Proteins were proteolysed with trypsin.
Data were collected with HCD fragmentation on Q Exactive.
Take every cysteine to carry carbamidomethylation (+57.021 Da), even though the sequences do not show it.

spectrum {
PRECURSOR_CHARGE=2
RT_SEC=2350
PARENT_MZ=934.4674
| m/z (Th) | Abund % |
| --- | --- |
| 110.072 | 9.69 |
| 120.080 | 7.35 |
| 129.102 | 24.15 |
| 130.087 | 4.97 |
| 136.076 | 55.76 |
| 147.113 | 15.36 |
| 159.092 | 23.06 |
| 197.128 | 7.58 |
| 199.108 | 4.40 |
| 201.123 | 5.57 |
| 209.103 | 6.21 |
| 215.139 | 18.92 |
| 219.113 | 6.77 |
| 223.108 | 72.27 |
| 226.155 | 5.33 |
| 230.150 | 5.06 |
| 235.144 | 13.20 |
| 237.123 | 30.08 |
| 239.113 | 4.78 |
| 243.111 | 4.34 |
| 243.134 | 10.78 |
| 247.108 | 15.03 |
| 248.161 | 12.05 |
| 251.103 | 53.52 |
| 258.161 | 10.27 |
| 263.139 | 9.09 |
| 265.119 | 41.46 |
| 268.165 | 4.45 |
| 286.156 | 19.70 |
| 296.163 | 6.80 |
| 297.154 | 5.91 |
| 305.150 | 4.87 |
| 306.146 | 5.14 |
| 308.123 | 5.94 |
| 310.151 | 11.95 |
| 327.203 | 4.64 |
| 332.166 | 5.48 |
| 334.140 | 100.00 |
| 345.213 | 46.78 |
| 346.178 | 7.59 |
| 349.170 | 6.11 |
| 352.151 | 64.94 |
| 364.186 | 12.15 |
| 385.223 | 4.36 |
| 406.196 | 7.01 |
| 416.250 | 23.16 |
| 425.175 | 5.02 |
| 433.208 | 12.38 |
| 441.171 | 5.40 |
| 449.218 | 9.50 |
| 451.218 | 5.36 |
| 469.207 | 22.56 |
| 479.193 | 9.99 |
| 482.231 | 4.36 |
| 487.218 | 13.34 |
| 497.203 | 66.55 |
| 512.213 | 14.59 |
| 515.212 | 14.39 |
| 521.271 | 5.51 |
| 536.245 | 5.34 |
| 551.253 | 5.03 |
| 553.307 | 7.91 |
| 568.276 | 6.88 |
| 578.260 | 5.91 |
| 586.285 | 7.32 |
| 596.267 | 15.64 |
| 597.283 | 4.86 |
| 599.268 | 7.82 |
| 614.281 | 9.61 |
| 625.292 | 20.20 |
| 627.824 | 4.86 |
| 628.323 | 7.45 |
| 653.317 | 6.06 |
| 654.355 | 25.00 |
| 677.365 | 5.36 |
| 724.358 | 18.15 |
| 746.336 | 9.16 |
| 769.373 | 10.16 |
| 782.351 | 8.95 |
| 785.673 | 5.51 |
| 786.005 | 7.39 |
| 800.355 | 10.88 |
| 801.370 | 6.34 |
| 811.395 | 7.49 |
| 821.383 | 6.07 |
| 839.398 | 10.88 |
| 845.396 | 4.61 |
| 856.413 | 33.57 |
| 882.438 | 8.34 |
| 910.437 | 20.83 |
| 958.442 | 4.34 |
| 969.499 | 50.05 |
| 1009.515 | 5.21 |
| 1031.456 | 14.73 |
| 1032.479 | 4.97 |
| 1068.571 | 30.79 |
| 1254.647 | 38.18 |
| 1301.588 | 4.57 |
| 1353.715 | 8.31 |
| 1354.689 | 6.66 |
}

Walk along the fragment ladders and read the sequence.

The precursor sits at m/z 934.4674 with charge 2+, so the neutral mass is 1866.920 Da.

y series read C-terminus first; origin at water plus a proton (19.018):
y1 147.113: +128.095 = K
y2 248.161: +101.048 = T
y3 345.213: +97.052 = P
y4 416.250: +71.037 = A
y5 553.307: +137.057 = H
y6 654.355: +101.048 = T
y7 769.373: +115.018 = D
y8 856.413: +87.040 = S
y9 969.499: +113.086 = L/I
y10 1068.571: +99.072 = V
y11 1254.647: +186.076 = W
y12 1353.715: +99.068 = V
Difference between MH+ and the last y ion: 514.21 = a gap (residues unknown)

For the b series, read from the N-terminus and start from a proton (1.007):
b2 251.103: +250.096 = possibly S + Y (order not shown)
b3 352.151: +101.048 = T
b4 515.212: +163.061 = Y
b5 614.281: +99.069 = V
b6 800.355: +186.074 = W

Putting the steps together: [250.096 Da]TYVWVLSDTHAPTK. This is not a full sequence. L stands for leucine or isoleucine, which have the same mass.

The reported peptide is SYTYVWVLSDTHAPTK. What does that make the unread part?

250.096 = SY (calculated 250.095)
The whole peptide comes to 1866.915 Da, against 1866.920 measured.

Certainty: 0.99
Interpreted peaks: immonium H = 110.072; y1-H2O+ = 129.102; y1-NH3+ = 130.087; immonium Y = 136.076; y1+ = 147.113; immonium W = 159.092; int(PT) = 199.108; int(LS) = 201.123; int(HA) = 209.103; a2+ = 223.108; y2-H2O+ = 230.150; int(YV-CO) = 235.144; int(YT-CO) = 237.123; int(TH) = 239.113; int(YT-H2O) = 247.108; y2+ = 248.161; b2+ = 251.103; int(VW-CO) = 258.161; int(YV) = 263.139; int(YT) = 265.119; int(VW) = 286.156; int(THA) = 310.151; y3-H2O+ = 327.203; b3-H2O+ = 334.140; y3+ = 345.213; int(TYV-H2O) = 346.178; b3+ = 352.151; int(TYV) = 364.186; int(VWV) = 385.223; y4+ = 416.250; int(DTHA) = 425.175; int(SDTH) = 441.171; int(YVW) = 449.218; a4+ = 487.218; b4-H2O+ = 497.203; b4+ = 515.212; y5+ = 553.307; a5+ = 586.285; b5-H2O+ = 596.267; b5+ = 614.281; y11++ = 627.824; y11++ isotope = 628.323; y6+ = 654.355; y12++ = 677.365; y7+ = 769.373; b6-H2O+ = 782.351; b6+ = 800.355; y8-NH3+ = 839.398; y8+ = 856.413; y15-NH3++ = 882.438; y9+ = 969.499; y10+ = 1068.571; y11+ = 1254.647; y12+ = 1353.715